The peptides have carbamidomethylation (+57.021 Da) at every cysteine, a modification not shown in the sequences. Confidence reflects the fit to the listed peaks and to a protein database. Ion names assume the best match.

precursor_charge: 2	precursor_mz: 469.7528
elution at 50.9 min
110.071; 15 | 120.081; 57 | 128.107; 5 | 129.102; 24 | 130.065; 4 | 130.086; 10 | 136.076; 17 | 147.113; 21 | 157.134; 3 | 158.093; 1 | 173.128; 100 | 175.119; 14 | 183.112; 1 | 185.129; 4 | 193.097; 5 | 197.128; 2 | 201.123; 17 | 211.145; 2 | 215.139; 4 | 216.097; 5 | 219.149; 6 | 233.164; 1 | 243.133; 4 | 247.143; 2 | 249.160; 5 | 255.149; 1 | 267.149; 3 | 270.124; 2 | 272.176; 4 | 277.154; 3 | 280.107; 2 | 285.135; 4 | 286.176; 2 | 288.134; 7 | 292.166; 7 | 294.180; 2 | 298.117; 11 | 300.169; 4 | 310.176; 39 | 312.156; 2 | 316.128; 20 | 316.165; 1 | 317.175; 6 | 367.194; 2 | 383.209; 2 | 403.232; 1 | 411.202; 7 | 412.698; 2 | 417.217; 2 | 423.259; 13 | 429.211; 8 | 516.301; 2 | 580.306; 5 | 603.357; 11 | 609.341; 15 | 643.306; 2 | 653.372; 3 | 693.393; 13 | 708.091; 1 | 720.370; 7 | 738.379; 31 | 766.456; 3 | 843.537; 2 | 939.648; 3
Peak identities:
y1+	147.113
y2+	310.176
y3+	423.259
y4+	609.341
y5+	738.379
b2+	201.123
y1-H2O+	129.102
y1-NH3+	130.086
y2-H2O+	292.166
y5-H2O+	720.370
b2-H2O+	183.112
b3-H2O+	312.156
a2+	173.128
internal LE-CO	215.139
internal LE	243.133
internal LY-CO	249.160
internal WL-CO	272.176
internal LY	277.154
internal EW-CO	288.134
internal EW-H2O	298.117
internal WL	300.169
internal EW	316.128
internal LEW-H2O	411.202
internal LEW	429.211
immonium Y	136.076
Proposed peptide: SLEWLYK, probability 0.99
Molecular formula: C46H67N9O12
Monoisotopic mass: 937.4909 Da
Mass error: +0.1 ppm
Backbone bonds with an ion: 5 of 6
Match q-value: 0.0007
Residues the ladder does not order: S1-L2

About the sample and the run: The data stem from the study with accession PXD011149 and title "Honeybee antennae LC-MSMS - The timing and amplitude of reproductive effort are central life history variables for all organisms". This one is from Apis mellifera. Cleavage enzyme: trypsin. The instrument in this experiment was Q Exactive.